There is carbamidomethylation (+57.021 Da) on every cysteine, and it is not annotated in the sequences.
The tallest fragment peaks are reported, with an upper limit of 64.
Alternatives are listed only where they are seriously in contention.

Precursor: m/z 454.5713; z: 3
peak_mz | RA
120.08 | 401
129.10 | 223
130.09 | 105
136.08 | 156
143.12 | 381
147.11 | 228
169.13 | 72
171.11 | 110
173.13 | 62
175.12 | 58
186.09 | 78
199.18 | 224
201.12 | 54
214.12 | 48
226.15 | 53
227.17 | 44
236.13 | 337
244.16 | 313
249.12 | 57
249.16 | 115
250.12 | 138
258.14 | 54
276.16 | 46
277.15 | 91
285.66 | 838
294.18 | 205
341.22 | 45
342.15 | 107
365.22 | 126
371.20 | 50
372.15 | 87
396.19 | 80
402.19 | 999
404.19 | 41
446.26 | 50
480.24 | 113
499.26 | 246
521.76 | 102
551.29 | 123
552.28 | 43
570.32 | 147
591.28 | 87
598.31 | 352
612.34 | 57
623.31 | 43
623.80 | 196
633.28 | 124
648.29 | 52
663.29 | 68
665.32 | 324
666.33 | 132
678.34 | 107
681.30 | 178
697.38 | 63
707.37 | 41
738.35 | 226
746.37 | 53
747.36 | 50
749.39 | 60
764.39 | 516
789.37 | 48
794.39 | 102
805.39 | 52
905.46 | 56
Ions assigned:
ion	m/z
y1 +K	147.11
y2 +F	294.18
y3 +A	365.22
y4 +D	480.24
y5 +A	551.29
y6 +N	665.32
y7 +V	764.39
b3 +MRN	402.19
b4^2 +P	250.12
b5 +V	598.31
b6 +V	697.38
y1-H2O	129.10
y1-NH3	130.09
y2-NH3	277.15
y6-NH3	648.29
y7-NH3	747.36
b7-NH3	794.39
a5	570.32
int NA	186.09
int VN	214.12
int NADA	372.15
imm(F)	120.08
Ranking:
- MRNPVVNADAFK (prob. 99%)
Mods: none | Molecular formula: C59H96N18O17S | Monoisotopic mass: 1360.6922 Da | Precursor error: -0.1 ppm | Explained intensity: 46% | Bond coverage: 9 of 11 | Source protein: DNA replication licensing factor mcm-5 (mcm-5, Q21902) | Species: Caenorhabditis elegans | Residues whose order the peaks leave open: M1-N3

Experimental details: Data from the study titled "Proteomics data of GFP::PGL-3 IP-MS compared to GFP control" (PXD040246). Species: Caenorhabditis elegans. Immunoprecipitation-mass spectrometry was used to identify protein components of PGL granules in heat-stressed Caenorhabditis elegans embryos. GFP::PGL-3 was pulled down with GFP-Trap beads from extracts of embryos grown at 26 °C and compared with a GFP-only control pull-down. Experimental condition: material: embryos; treatment: heat stress (26 °C); extract: GFP-Trap immunoprecipitation. The enzyme used for digestion was trypsin. Fragment spectra were generated by HCD and measured on Orbitrap Exploris 480.